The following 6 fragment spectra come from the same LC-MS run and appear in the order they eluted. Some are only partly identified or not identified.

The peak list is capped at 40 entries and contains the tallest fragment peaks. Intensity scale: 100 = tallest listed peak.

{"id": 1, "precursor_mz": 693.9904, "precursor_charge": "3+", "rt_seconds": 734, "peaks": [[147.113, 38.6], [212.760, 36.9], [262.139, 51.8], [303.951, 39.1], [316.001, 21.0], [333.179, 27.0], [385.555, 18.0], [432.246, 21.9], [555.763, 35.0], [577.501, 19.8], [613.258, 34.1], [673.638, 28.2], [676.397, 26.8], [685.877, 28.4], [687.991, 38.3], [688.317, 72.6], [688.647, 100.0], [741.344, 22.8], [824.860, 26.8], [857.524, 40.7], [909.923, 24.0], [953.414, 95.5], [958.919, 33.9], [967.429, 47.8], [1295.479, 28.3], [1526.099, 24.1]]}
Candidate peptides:
1. QKQREEQAEPDGTEVADK and a sodium ion in place of a proton (+21.982 Da), position not fixed by the fragments	tentative, 40%
Fragment assignments: 147.11 (y1), 262.14 (y2), 333.18 (y3), 432.25 (y4), 555.76 (b9-NH3++), 687.99 (precursor-H2O+++), 688.32 (precursor-NH3+++), 688.65 (precursor-NH3+++ iso1), 741.34 (y7), 824.86 (b14++), 909.92 (b16++), 953.41 (y9), 958.92 (b17-NH3++), 967.43 (b17++)

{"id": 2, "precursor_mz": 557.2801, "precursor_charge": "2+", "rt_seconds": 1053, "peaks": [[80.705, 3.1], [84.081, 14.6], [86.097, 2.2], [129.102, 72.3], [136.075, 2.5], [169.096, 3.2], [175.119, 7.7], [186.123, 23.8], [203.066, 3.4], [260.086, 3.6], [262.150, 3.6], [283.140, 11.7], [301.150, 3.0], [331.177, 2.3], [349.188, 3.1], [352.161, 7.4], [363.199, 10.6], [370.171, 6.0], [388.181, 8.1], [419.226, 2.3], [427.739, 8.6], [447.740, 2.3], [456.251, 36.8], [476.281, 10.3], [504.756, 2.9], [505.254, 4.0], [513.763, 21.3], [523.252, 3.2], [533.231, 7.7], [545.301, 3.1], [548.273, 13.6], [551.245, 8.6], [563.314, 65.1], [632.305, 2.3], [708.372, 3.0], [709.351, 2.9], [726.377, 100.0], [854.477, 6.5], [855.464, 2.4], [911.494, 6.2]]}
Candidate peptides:
1. SN[+0.9840]GKYSITSR	firm, 99%
Precursor mass error: -0.5 ppm | Bonds covered: 9 of 9 | From protein: Titin (Ttn, A2ASS6) | Protein positions: 2314-2323
Fragment assignments: 84.08 (immonium K-NH3), 86.10 (immonium L/I), 136.08 (immonium Y), 175.12 (y1), 186.12 (int(GK)), 203.07 (b2), 260.09 (b3), 262.15 (y2), 301.15 (int(N[+0.9840]GK)), 349.19 (int(GKY)), 363.20 (y3), 370.17 (b4-H2O), 388.18 (b4), 419.23 (y7-NH3++), 427.74 (y7++), 447.74 (y8-NH3++), 456.25 (y8++), 476.28 (y4), 504.76 (y9-H2O++), 505.25 (y9-NH3++), 513.76 (y9++), 523.25 (a5), 533.23 (b5-H2O), 545.30 (y5-H2O), 548.27 (precursor-H2O++), 551.25 (b5), 563.31 (y5), 708.37 (y6-H2O), 709.35 (y6-NH3), 726.38 (y6), 854.48 (y7), 911.49 (y8)

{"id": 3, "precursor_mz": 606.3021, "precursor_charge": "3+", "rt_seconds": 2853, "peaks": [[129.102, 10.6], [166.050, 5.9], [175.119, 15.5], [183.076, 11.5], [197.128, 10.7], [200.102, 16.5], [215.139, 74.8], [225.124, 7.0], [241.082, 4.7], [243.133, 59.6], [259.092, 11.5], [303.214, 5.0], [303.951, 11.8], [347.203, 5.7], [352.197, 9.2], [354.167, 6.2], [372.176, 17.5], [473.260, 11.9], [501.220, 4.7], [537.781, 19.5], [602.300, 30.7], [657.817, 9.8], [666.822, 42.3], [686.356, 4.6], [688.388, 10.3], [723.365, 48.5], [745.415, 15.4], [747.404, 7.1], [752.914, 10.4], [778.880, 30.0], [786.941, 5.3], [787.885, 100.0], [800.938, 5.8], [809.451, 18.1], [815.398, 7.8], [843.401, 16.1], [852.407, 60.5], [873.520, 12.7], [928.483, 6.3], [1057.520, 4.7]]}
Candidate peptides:
1. IEELEEELEAERTAR	tentative, 45%
2. IEELEEEIEAERATR	tentative, 45%
The fragments do not clearly separate these candidates.
Fragment assignments for the leading candidate: 175.12 (y1), 215.14 (a2), 225.12 (b2-H2O), 241.08 (int(EE-H2O)), 243.13 (b2), 259.09 (int(EE)), 347.20 (y3), 352.20 (y6++), 354.17 (b3-H2O), 372.18 (b3), 473.26 (y8++), 501.22 (int(EELE)), 537.78 (y9++), 602.30 (y10++), 657.82 (y11-H2O++), 666.82 (y11++), 686.36 (y6-NH3), 723.37 (y12++), 778.88 (y13-H2O++), 787.89 (y13++), 815.40 (y7-NH3), 843.40 (y14-H2O++), 852.41 (y14++), 928.48 (y8-NH3), 1057.52 (y9-NH3)

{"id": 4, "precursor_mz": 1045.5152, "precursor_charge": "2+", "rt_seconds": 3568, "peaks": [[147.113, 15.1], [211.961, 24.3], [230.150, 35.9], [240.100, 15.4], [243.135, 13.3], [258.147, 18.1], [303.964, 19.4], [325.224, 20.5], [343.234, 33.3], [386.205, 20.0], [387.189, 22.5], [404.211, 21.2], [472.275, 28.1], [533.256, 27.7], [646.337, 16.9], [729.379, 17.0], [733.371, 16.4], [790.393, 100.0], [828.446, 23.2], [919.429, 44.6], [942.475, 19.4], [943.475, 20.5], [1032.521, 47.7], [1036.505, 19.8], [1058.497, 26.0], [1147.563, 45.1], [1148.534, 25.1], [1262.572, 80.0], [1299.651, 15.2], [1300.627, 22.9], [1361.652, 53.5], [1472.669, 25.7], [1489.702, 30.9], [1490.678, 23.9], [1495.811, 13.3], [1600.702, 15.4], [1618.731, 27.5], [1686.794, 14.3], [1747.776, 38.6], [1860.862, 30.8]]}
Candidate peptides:
1. TKLEQ[+0.9840]QVDDLEGSLEQEK	fair, 70%
2. TKLEQQ[+0.9840]VDDLEGSLEQEK	speculative, 30%
Localization is not certain.
Fragment assignments for the leading candidate: 147.11 (y1), 230.15 (b2), 243.14 (int(LE)), 258.15 (y2-H2O), 325.22 (b3-H2O), 343.23 (b3), 386.21 (y3-H2O), 387.19 (y3-NH3), 404.21 (y3), 472.28 (b4), 533.26 (y4), 646.34 (y5), 729.38 (b6), 733.37 (y6), 790.39 (y7), 828.45 (b7), 919.43 (y8), 943.48 (b8), 1032.52 (y9), 1036.51 (precursor-H2O++), 1058.50 (b9), 1262.57 (y11), 1300.63 (b11), 1361.65 (y12), 1472.67 (y13-NH3), 1489.70 (y13), 1618.73 (y14), 1686.79 (b15), 1747.78 (y15), 1860.86 (y16)

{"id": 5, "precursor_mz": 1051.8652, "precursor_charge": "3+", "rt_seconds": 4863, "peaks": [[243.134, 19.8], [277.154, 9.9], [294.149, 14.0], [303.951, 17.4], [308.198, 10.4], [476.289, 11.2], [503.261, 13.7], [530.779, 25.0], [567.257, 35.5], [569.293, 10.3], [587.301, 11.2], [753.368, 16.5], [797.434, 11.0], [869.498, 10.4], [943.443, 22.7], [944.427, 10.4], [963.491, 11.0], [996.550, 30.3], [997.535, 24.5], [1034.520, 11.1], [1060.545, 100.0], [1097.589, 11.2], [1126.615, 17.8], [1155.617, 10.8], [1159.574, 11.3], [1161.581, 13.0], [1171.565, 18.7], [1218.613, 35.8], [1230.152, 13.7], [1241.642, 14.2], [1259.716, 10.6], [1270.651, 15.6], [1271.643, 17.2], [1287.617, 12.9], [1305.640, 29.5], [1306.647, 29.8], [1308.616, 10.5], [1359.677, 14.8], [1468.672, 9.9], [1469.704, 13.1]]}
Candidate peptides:
1. LADTSVETGSPIVLEATYSGTPPISVSWM[+15.9949]K selected as M+1	good, 90%
Bonds covered: 11 of 29 | From protein: Titin (Ttn, A2ASS6) | Protein positions: 7821-7850
Fragment assignments: 243.13 (int(LE)), 294.15 (y2), 308.20 (int(PPI)), 503.26 (y4-CH4SO), 530.78 (y9++), 567.26 (y4), 569.29 (b6-H2O), 587.30 (b6), 753.37 (y6), 943.44 (b10-H2O), 963.49 (y8), 996.55 (y9-CH4SO), 1060.55 (y9), 1097.59 (y10-CH4SO), 1159.57 (y22-H2O++), 1161.58 (y10), 1171.57 (b12), 1218.61 (y11), 1241.64 (y12-CH4SO), 1270.65 (b13), 1271.64 (b13 iso1), 1287.62 (y12-H2O), 1305.64 (y12), 1306.65 (y12 iso1)

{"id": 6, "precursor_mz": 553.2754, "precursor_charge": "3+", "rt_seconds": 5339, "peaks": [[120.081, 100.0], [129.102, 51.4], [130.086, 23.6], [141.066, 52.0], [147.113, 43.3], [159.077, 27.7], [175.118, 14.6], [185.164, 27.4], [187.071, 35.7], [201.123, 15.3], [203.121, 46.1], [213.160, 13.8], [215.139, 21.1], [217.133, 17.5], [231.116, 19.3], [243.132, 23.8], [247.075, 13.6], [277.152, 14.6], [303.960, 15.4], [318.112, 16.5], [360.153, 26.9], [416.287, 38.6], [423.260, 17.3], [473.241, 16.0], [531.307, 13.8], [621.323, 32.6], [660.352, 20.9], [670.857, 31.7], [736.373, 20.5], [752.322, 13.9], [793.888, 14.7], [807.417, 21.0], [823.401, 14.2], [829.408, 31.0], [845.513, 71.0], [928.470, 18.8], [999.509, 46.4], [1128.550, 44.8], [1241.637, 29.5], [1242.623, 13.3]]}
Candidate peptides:
1. ADMVIEAVFEDLGVK + a sodium ion in place of a proton (+21.982 Da) (site open)	good, 90%
From protein: Trifunctional enzyme subunit alpha, mitochondrial (Hadha, Q8BMS1) | Protein positions: 441-455
Fragment assignments: 120.08 (immonium F), 129.10 (y1-H2O), 130.09 (y1-NH3), 147.11 (y1), 159.08 (a2), 185.16 (int(VI-CO)), 187.07 (b2), 203.12 (int(MV-CO)), 213.16 (int(VI)), 231.12 (int(MV)), 247.08 (int(DM)), 318.11 (b3), 416.29 (y4), 531.31 (y5), 621.32 (y11++), 660.35 (y6), 670.86 (y12++), 736.37 (y13++), 752.32 (b7), 793.89 (y14++), 807.42 (y7), 829.41 (precursor++), 1128.55 (y10), 1241.64 (y11)

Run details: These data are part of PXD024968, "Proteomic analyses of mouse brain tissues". Species of origin: Mus musculus. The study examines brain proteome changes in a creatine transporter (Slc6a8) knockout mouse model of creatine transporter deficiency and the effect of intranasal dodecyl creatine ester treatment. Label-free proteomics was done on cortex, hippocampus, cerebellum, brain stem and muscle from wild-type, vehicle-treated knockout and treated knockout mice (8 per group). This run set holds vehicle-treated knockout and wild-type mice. Proteins were proteolysed with trypsin. Fragmentation was carried out by HCD, with Q Exactive HF as the instrument.